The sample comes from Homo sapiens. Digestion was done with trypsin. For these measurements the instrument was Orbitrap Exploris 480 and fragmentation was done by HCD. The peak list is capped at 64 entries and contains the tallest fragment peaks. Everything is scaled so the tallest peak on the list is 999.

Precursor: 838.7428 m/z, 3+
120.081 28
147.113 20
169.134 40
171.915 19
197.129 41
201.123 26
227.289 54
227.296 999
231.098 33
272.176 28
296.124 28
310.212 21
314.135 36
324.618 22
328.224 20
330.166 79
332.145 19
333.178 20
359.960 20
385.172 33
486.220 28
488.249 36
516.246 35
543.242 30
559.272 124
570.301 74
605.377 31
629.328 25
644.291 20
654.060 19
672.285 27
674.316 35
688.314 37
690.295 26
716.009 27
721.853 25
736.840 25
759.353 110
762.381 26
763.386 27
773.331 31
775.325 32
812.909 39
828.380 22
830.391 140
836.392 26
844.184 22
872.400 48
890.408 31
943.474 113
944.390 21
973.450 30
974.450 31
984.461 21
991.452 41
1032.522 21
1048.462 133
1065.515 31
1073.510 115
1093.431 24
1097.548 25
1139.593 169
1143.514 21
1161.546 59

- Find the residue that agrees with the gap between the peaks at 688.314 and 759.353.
  Gap: 71.039 | Match: alanine (A) | Residue mass: 71.037

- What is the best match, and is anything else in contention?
  TETGATETVTPSEAPVLAAEPEADK
Confidence in the match: near certain

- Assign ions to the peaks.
  147.113 (y1), 333.178 (y3), 559.272 (y5), 688.314 (y6), 759.353 (y7), 830.391 (y8), 943.474 (y9), 1139.593 (y11), 570.301 (y11^2+), 762.381 (y15^2+), 812.909 (y16^2+), 231.098 (b2), 332.145 (b3), 690.295 (b7), 890.408 (b9), 991.452 (b10), 314.135 (b3-H2O), 543.242 (b6-H2O), 672.285 (b7-H2O), 773.331 (b8-H2O), 872.400 (b9-H2O), 973.450 (b10-H2O), 310.212 (PVL internal), 330.166 (ETV internal), 385.172 (PSEA internal), 974.450 (b10-H2O isotope)

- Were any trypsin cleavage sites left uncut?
  Zero.